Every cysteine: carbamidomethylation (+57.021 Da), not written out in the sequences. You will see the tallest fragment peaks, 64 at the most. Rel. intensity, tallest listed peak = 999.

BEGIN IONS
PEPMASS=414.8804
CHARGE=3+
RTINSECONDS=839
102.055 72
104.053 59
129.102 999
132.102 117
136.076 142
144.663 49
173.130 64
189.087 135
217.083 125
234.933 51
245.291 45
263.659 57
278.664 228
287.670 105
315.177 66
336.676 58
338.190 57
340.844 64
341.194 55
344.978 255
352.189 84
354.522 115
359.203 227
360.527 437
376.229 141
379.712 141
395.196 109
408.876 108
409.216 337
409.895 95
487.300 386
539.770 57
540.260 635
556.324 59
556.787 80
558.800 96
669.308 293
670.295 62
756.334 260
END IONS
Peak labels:
409.216  y3 +ARY
540.260  y4 +M
669.308  y5 +E
756.334  y6 +S
359.203  b3 +RTT
487.300  b4 +K
287.670  b5++ +S
352.189  b6++ +E
341.194  b3-H2O
556.324  b5-H2O
278.664  b5-H2O++
408.876  prec-H2O+++
189.087  SE-CO internal
217.083  SE internal
102.055  imm E
104.053  imm M
136.076  imm Y
Sequence: RTTKSEMARY
ID confidence: high, 99%
Modifications: none | Monoisotopic mass: 1241.6187 Da | Error: +0.6 ppm | Share of listed intensity explained: 51% | Bond coverage: 5 of 9 | From protein: Neurofilament light polypeptide (NEFL, P07196) | Species: Homo sapiens | Measured neutral mass: 1241.619 Da

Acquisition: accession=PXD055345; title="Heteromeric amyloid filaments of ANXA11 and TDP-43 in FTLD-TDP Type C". Taxon: Homo sapiens. Sample details: material: prefrontal cortex, sarkosyl-insoluble filament extract; clinical group: FTLD-TDP type C; extract: sarkosyl-insoluble, chymotrypsin digest; fraction: 5. Protease used: chymotrypsin. Spectra were acquired by HCD fragmentation; the instrument was Q Exactive Plus.